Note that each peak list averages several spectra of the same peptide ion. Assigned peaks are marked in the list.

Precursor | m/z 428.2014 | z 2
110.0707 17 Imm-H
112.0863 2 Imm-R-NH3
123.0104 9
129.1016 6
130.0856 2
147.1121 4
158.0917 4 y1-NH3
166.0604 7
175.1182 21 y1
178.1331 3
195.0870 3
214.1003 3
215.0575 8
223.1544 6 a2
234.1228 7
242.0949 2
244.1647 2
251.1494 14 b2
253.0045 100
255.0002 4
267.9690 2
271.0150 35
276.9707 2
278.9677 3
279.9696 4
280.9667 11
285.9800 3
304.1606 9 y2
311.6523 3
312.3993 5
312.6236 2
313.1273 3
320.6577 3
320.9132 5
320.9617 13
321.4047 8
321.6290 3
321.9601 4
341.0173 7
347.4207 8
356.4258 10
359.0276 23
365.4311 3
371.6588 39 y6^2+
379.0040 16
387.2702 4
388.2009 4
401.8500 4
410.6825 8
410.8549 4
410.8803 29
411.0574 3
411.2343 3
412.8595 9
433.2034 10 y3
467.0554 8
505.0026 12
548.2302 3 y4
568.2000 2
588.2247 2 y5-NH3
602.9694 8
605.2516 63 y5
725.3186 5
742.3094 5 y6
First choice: LHGDEER
Estimated confidence: 0.99
Modified residues: none
Calculated monoisotopic mass: 854.3882 Da
Cleavages seen: 6 of 6
Protein match: Protein-arginine deiminase type-3 (PADI3, Q9ULW8)
Protein's organism: Homo sapiens
Residues the ladder does not order: none

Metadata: The biological source of the sample is Homo sapiens. Fragmentation | HCD.